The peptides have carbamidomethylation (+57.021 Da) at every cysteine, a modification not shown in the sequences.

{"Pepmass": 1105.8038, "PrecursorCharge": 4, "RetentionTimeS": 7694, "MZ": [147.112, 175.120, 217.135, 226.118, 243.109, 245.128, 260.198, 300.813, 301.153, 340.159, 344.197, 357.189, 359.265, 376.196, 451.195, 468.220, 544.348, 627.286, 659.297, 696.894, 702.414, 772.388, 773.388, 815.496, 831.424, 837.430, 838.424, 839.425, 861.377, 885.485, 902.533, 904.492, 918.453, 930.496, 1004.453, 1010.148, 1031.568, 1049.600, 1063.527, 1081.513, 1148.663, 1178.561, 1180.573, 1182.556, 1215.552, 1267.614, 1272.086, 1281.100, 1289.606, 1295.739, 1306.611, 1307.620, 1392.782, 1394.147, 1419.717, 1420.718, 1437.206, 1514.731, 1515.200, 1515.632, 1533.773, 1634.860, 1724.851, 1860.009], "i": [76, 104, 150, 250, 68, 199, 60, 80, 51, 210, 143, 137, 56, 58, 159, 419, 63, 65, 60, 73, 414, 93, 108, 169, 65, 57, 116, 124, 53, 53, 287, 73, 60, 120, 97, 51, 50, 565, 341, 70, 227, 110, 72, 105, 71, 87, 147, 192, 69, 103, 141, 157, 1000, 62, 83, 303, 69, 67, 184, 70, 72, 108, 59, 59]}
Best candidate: KGDVLHMHYTGKLEDGTEFDSSLPQNQPFVFSLGTGQVIK - 90%
PTMs: none | Precursor error: +0.4 ppm | Matched intensity: 67% | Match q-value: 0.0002 | Residues whose order the peaks leave open: K1-D3, V4-H8, G11-D15, G16-L23, P24-Q25, N26-Q27, G34-T35, G36-Q37
Ion assignments:
  147.112 y(1)
  260.198 y(2)
  359.265 y(3)
  544.348 y(5)
  702.414 y(7)
  815.496 y(8)
  902.533 y(9)
  1049.600 y(10)
  1148.663 y(11)
  1295.739 y(12)
  1392.782 y(13)
  696.894 y(13)++
  1634.860 y(15)
  1860.009 y(17)
  930.496 y(17)++
  301.153 b(3)
  918.453 b(8)
  1081.513 b(9)
  1182.556 b(10)
  1724.851 b(15)
  1281.100 b(23)++
  1514.731 b(27)++
  1010.148 b(27)+++
  1063.527 b(9)-H2O
  1215.552 b(22)-H2O++
  1272.086 b(23)-H2O++
  217.135 int PF-CO
  226.118 int PQ
  243.109 int QN
  245.128 int PF
  340.159 int PQN
  344.197 int PFV
  468.220 int PQNQ

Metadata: organism=Rattus norvegicus. Conditions of this sample: strain: Sprague-Dawley; material: liver; treatment: disulfiram; dose: 100 mg/kg body weight; medium: standard diet; time: 12 weeks. Proteins were cut into peptides with trypsin. MS instrument: Q Exactive | fragmentation: HCD.